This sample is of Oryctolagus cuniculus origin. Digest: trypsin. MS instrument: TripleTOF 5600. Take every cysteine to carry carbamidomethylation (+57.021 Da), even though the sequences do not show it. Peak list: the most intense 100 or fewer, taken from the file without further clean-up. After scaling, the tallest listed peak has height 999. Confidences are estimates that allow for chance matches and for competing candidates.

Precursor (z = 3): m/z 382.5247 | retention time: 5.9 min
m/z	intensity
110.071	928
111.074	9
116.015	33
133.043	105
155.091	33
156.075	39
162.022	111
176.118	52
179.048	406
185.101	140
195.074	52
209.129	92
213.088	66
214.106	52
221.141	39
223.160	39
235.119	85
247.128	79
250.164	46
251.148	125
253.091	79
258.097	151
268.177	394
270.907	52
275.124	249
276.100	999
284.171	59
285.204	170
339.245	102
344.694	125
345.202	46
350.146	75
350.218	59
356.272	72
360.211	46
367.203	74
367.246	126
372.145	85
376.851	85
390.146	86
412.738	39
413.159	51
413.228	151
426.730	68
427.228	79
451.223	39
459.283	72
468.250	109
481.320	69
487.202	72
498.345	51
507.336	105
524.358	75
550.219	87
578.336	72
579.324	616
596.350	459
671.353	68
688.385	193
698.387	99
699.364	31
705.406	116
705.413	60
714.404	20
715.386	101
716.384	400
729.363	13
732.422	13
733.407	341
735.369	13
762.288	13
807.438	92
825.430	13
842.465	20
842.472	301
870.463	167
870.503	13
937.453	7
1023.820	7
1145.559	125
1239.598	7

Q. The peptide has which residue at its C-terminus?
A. Cysteine [C].

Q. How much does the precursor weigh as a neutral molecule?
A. The expression (m/z − 1.00728) × 3 evaluates to 1144.552 Da.

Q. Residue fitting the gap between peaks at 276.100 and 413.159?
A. The difference is 137.059, which corresponds to histidine (H), residue mass 137.059.

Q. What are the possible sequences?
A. KRVPDHHPC [confident, 99%]

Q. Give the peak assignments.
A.
179.048 → y(1)
276.100 → y(2)
413.159 → y(3)
550.219 → y(4)
762.288 → y(6)
285.204 → b(2)
481.320 → b(4)
596.350 → b(5)
733.407 → b(6)
367.203 → b(6)++
870.463 → b(7)
268.177 → b(2)-NH3
367.246 → b(3)-NH3
578.336 → b(5)-H2O
579.324 → b(5)-NH3
715.386 → b(6)-H2O
716.384 → b(6)-NH3
426.730 → b(7)-H2O++
427.228 → b(7)-NH3++
356.272 → a(3)
705.413 → a(6)
842.472 → a(7)
376.851 → parent-NH3+++
1145.559 → parent
213.088 → internal PD
235.119 → internal HP
247.128 → internal HH-CO
253.091 → internal DH
275.124 → internal HH
350.146 → internal PDH
487.202 → internal PDHH
110.071 → imm H
133.043 → imm C(cam)
111.074 → imm H isotope

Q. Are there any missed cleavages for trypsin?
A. Missed sites: 2, after K1 and R2.

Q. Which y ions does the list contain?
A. y1, y2, y3, y4 and y6.

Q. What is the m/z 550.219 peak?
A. mz=550.219; ion=y(4); description=the last 4 residues (HHPC), charge 1+

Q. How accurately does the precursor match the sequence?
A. m/z calculated: 382.5259. Resulting error: -3.2 ppm.